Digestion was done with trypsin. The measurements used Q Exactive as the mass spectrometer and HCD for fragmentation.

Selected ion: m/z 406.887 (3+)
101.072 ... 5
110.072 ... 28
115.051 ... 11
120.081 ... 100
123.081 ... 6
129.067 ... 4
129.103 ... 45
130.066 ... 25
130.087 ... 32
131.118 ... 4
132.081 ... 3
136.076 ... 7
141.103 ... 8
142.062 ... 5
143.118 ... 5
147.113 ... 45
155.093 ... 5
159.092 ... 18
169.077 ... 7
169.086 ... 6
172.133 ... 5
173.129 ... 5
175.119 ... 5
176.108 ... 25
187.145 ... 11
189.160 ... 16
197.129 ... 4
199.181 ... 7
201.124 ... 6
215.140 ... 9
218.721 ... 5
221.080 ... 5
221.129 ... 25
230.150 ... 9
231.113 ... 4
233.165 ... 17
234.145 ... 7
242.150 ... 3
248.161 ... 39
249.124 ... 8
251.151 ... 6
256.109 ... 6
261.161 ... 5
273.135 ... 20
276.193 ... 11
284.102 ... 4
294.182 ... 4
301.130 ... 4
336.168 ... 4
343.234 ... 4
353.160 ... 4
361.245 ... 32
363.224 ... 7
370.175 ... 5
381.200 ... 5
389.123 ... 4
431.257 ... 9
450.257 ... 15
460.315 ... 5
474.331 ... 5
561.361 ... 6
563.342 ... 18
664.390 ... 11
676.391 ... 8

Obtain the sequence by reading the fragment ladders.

The 3+ precursor at m/z 406.887 corresponds to a neutral mass of 1217.639 Da.

We read the y series from the C-terminus, starting from water plus a proton (19.018):
y1 147.113: +128.095 = K
y2 248.161: +101.048 = T
y3 361.245: +113.084 = L/I
y4 474.331: +113.086 = L/I
y5 561.361: +87.030 = S
y6 676.391: +115.030 = D
From the final y ion to the full peptide (MH+): 542.26 = residues left unassigned

Together the steps give [gap 542.26]DSLLTK, with each open stretch written as its mass. L is written for L/I.

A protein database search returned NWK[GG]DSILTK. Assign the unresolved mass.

542.26 = NWK[GG] (calculated 542.260)
Peptide mass: 1217.640 Da (calculated).

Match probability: 0.99
Fragment ions: y1-H2O+ at 129.103, y1-NH3+ at 130.087, y1+ at 147.113, imm. W at 159.092, y2-H2O+ at 230.150, y2+ at 248.161, a2+ at 273.135, b2-NH3+ at 284.102, b2+ at 301.130, y3-H2O+ at 343.234, y3+ at 361.245, y4+ at 474.331, y5+ at 561.361, y6+ at 676.391